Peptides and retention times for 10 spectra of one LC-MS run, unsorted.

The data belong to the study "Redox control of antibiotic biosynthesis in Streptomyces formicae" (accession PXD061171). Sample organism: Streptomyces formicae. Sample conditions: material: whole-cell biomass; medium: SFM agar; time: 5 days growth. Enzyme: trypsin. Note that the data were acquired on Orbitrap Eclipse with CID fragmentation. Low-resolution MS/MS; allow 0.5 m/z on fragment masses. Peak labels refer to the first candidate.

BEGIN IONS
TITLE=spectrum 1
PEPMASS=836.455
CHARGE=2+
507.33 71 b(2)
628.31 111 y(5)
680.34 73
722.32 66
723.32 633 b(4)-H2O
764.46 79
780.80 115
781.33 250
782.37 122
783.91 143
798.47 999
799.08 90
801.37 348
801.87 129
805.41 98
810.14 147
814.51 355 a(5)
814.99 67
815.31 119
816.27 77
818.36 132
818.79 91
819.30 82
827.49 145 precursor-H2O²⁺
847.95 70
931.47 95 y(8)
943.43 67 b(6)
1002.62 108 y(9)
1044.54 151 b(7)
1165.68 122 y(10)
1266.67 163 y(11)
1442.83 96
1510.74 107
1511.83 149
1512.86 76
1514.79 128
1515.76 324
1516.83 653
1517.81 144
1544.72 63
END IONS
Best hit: [TMTpro]-TTYATTTPGWLR 99%
Recorded at 71.3 min

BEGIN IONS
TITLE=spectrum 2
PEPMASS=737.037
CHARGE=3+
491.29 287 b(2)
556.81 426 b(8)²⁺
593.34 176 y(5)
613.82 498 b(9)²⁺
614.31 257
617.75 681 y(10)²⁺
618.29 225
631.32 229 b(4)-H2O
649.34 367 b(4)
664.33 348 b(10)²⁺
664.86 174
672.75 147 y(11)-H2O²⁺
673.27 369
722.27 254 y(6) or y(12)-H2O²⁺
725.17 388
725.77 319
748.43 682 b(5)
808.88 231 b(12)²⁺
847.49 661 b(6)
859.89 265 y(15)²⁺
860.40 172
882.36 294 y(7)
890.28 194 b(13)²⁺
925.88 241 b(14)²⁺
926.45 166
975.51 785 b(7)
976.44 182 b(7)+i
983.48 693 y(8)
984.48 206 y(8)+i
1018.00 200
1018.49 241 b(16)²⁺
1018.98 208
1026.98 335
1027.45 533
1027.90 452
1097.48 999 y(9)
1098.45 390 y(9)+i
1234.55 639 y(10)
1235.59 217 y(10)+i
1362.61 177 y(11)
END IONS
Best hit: [TMTpro]-ADGTVVQHNTC[Carbamidomethyl]EYAIAR 99%
Recorded at 50.5 min

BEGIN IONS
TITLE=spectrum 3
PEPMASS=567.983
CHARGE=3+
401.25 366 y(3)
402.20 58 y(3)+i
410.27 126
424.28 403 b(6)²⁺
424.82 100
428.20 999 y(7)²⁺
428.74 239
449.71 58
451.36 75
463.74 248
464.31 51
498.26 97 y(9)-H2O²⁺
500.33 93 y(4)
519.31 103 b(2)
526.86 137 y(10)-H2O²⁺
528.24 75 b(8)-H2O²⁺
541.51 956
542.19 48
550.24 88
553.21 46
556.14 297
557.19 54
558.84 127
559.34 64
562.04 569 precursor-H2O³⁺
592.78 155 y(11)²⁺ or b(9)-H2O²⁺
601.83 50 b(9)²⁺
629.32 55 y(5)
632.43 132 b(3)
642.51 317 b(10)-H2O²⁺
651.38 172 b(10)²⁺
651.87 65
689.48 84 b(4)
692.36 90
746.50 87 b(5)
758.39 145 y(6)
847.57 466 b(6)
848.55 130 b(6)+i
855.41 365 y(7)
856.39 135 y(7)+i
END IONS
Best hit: [TMTpro]-TLLGGTPEEVPER 99%
Recorded at 64.9 min

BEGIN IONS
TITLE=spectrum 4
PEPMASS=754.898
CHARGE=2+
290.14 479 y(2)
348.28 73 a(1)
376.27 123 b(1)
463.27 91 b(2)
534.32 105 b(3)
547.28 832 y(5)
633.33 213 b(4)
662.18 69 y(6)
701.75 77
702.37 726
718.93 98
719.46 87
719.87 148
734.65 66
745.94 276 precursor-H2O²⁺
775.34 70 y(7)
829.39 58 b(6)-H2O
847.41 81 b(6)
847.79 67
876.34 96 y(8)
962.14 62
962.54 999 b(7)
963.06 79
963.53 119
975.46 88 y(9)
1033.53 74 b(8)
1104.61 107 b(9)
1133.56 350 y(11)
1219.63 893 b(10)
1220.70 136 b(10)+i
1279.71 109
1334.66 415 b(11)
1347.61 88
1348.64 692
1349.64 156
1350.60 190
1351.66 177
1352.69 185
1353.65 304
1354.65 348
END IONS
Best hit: [TMTpro]-ASAVTIDAADDR 99%
Recorded at 51.0 min

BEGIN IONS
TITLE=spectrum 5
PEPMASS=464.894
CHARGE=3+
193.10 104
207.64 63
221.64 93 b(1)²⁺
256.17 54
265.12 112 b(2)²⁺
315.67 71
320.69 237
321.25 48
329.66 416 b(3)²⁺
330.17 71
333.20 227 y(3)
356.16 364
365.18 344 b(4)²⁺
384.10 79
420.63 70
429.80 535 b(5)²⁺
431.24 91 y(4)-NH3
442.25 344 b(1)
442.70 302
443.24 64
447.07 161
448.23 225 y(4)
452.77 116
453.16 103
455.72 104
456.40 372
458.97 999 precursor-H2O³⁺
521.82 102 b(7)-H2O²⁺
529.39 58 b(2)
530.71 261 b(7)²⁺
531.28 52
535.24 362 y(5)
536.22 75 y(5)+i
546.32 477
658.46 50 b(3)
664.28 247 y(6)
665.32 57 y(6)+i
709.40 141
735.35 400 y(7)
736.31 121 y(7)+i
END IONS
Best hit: [TMTpro]-HSEAESDASR 99%
Recorded at 21.1 min

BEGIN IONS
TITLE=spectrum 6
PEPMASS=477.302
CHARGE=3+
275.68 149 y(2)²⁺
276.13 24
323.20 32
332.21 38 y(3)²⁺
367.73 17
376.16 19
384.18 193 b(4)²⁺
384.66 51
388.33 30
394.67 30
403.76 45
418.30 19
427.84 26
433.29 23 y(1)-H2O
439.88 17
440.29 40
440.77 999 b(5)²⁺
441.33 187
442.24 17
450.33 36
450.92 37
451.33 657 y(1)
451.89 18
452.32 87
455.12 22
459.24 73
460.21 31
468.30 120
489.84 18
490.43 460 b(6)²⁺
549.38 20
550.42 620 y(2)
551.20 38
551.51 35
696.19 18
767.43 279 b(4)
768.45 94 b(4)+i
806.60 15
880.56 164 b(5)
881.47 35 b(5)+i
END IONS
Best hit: [TMTpro]-VYEAIVK[TMTpro] 98%
Recorded at 72.0 min

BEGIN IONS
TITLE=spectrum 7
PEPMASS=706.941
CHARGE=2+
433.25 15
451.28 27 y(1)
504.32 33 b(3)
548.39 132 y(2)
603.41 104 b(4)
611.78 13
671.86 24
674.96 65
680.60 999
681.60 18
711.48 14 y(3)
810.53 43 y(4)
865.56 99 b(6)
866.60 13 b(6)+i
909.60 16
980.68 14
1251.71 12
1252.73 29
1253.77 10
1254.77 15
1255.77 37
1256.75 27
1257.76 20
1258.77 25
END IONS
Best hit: [TMTpro]-GAAVVYPK[TMTpro] 99%
Recorded at 59.4 min

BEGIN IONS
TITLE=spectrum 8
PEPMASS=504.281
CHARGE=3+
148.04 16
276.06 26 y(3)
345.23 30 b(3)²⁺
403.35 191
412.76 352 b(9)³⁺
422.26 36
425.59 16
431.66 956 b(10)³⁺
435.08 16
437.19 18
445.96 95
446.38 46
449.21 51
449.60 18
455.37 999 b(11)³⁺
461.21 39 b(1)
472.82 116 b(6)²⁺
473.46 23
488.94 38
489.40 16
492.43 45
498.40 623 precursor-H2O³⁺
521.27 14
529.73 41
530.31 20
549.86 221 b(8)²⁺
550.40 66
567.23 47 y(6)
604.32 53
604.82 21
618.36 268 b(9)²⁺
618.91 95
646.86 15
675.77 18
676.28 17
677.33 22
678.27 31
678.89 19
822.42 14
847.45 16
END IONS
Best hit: [TMTpro]-RVEALAPGHGAE 99%
Recorded at 45.1 min

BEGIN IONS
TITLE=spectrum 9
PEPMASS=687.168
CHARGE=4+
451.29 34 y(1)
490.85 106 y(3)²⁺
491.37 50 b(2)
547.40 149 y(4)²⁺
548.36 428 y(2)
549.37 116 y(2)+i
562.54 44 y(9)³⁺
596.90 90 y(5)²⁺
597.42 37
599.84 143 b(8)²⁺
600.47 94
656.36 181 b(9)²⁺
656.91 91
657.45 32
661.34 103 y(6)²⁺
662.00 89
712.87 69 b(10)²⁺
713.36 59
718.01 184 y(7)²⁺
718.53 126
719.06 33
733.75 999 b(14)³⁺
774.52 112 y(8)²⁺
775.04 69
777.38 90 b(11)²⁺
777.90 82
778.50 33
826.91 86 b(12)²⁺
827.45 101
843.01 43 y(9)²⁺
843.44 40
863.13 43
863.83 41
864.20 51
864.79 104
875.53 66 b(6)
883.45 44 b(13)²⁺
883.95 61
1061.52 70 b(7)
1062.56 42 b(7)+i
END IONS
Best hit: [TMTpro]-EGEAIAWHLLEVLK[TMTpro]PK[TMTpro] 99%
Recorded at 101.5 min

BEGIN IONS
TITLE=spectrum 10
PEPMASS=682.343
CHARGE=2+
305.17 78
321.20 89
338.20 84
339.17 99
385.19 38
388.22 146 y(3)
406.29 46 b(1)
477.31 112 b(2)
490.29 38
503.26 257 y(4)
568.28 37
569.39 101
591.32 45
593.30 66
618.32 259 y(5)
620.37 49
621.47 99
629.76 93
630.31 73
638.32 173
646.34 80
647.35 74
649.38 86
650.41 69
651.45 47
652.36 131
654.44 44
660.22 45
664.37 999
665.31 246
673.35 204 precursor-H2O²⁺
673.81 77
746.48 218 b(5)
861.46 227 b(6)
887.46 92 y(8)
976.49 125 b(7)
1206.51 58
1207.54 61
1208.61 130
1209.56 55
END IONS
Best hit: [TMTpro]-TAPGDDDNVR 99%
Recorded at 33.9 min